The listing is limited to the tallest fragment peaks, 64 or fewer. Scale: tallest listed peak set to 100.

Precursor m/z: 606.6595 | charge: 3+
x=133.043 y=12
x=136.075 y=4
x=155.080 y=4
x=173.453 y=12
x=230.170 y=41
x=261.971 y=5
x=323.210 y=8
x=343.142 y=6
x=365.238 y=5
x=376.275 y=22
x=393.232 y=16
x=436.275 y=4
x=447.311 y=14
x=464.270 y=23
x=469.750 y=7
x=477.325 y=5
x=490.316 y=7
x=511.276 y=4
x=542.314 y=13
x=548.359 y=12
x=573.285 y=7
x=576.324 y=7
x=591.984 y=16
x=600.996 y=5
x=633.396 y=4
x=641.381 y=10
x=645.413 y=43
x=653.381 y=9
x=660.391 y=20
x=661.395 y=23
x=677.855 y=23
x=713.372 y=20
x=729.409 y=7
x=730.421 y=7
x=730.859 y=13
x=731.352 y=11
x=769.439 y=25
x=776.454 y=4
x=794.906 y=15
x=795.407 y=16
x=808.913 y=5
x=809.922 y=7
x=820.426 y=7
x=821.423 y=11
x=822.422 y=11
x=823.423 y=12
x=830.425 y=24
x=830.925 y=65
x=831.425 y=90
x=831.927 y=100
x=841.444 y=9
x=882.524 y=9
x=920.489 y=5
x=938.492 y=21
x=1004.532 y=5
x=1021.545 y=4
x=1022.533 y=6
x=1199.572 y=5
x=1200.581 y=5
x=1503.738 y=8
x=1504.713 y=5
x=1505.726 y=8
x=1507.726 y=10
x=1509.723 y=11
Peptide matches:
1) (+229.16)-YAQVC(+47.98)VTMPTAK(+229.16) (80%)
Fragment assignments: 376.275 is y1, 447.311 is y2, 548.359 is y3, 645.413 is y4, 323.210 is y4++, 776.454 is y5, 713.372 is y11++, 393.232 is b1, 464.270 is b2, 365.238 is a1, 436.275 is a2, 136.075 is imm Y, 230.170 is cleaved tag

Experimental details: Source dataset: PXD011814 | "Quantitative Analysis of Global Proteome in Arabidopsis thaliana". Origin (species): Arabidopsis thaliana. The protein sample was treated with trypsin for digestion. Data were collected with HCD fragmentation on Q Exactive.